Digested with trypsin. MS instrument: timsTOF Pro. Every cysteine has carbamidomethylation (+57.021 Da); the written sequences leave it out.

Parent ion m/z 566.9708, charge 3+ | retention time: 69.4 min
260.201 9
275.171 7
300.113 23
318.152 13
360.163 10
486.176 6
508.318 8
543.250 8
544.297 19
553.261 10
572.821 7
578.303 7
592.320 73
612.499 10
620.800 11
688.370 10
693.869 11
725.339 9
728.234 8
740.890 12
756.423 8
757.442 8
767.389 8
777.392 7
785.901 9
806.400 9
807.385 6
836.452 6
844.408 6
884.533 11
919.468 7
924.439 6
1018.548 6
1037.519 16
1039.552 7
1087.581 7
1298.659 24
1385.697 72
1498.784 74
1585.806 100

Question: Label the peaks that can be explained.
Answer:
ion	m/z
y14	1585.806
y13	1498.784
y10^2+	592.320
y12	1385.697
y11	1298.659
y13-H2O^2+	740.890
y7	884.533
y2	260.201
y4	508.318
y6	756.423

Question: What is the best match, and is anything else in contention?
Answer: {"LSISDPSDKTFTFLK": "99%"}

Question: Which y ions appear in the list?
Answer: y2, y4, y6, y7, y10, y11, y12, y13 and y14.

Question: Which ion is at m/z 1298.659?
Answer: The ion at m/z 1298.659 is y11, corresponding to the last 11 residues (DPSDKTFTFLK), charge 1+.

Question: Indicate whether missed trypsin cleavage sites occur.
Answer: Number missed: 1, directly after K9.